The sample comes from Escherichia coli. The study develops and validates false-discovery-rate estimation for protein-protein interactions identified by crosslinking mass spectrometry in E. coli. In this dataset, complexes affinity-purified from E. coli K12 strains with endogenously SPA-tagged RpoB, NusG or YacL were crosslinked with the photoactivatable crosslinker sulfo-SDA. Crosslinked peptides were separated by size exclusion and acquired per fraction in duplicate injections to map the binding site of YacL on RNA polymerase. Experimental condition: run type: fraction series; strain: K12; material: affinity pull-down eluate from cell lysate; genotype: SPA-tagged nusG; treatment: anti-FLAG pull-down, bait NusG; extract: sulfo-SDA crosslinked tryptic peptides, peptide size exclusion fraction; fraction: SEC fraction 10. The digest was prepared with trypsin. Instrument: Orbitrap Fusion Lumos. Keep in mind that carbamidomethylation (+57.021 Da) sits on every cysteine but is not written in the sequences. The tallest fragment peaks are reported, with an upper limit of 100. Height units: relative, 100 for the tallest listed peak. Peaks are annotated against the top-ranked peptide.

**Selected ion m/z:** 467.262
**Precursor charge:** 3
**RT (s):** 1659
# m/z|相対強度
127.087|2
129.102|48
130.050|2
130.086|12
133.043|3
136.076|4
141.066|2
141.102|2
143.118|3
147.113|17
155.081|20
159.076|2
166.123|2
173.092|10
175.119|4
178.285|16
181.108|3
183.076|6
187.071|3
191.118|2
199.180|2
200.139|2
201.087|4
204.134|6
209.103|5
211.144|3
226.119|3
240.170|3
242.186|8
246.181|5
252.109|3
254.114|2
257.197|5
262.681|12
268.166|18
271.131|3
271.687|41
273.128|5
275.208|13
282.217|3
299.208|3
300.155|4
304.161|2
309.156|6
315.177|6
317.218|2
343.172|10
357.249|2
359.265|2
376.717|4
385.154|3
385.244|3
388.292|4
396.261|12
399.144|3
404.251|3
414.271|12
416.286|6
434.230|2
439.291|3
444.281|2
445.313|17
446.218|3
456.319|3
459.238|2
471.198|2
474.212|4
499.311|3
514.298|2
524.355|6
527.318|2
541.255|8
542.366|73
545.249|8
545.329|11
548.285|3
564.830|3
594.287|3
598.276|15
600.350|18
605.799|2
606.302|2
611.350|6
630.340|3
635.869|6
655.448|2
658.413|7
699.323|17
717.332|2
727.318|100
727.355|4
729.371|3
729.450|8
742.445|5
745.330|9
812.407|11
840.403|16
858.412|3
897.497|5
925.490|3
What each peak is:
* 147.113 = y1 +K
* 275.208 = y2 +K
* 388.292 = y3 +L
* 445.313 = y4 +G
* 542.366 = y5 +P
* 271.687 = y5²⁺
* 655.448 = y6 +I
* 499.311 = y9²⁺ +RGE
* 564.830 = y10²⁺ +M
* 600.350 = y11²⁺ +A
* 635.869 = y12²⁺ +A
* 201.087 = b2 +EA
* 745.330 = b7
* 858.412 = b8 +I
* 129.102 = y1-H2O
* 130.086 = y1-NH3
* 257.197 = y2-H2O
* 183.076 = b2-H2O
* 254.114 = b3-H2O
* 385.154 = b4-H2O
* 541.255 = b5-H2O
* 271.131 = b5-H2O²⁺
* 598.276 = b6-H2O
* 727.318 = b7-H2O
* 840.403 = b8-H2O
* 173.092 = a2
* 717.332 = a7
* 127.087 = internal PG-CO
* 155.081 = internal PG
* 159.076 = internal GE-CO
* 187.071 = internal GE
* 211.144 = internal IP
* 242.186 = internal LK
* 268.166 = internal IPG
* 299.208 = internal GLK
* 300.155 = internal GEI
* 343.172 = internal RGE
* 396.261 = internal PGLK
* 474.212 = internal MRGE
Likeliest peptide: EAAMRGEIPGLKK
Probability correct: 0.99
Other possibilities: nothing close
Calculated mass: 1398.7653 Da; Intensity explained: 66%; Cleavages seen: 10 of 12; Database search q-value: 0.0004; Protein match: Small ribosomal subunit protein uS14 (rpsN, P0AG61); Protein positions: 86-98; Neutral mass: 1398.764 Da; Order taken from the database: R5-E7